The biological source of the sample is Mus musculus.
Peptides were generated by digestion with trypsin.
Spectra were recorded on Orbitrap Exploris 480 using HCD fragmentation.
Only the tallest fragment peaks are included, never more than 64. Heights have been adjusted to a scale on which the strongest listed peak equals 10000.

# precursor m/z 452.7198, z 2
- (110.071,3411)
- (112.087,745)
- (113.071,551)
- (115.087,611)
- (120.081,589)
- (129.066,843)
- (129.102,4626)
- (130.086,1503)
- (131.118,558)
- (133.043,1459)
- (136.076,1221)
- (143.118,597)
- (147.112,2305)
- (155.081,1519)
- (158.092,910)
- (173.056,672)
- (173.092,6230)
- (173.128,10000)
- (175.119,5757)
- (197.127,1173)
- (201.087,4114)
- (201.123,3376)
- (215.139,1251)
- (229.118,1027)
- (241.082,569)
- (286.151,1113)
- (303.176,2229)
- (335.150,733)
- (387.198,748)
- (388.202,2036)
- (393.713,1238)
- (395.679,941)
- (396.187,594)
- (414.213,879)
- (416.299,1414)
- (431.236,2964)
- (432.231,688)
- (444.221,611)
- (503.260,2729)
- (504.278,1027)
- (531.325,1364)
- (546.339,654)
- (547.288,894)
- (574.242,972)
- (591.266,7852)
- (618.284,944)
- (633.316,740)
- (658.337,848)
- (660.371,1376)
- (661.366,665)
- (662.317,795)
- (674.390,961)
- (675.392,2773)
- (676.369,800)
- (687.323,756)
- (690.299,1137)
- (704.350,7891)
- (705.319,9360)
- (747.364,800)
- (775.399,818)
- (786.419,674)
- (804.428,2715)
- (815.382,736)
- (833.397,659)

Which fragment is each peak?
175.119 (y1); 303.176 (y2); 431.236 (y3); 591.266 (y4); 704.350 (y5); 833.397 (y6); 201.087 (b2); 158.092 (y1-17); 286.151 (y2-17); 414.213 (y3-17); 574.242 (y4-17); 687.323 (y5-17); 815.382 (y6-18); 173.092 (a2); 112.087 (Imm-R-17); 133.043 (Imm-C(cam))

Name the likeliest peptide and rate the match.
{"AELC(+57.02)QQR": "99%"}

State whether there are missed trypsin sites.
Missed cleavages: none.

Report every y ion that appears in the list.
y1, y2, y3, y4, y5 and y6.

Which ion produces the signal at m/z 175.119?
m/z 175.119 is labelled y1, which refers to the last residue (R), charge 1+.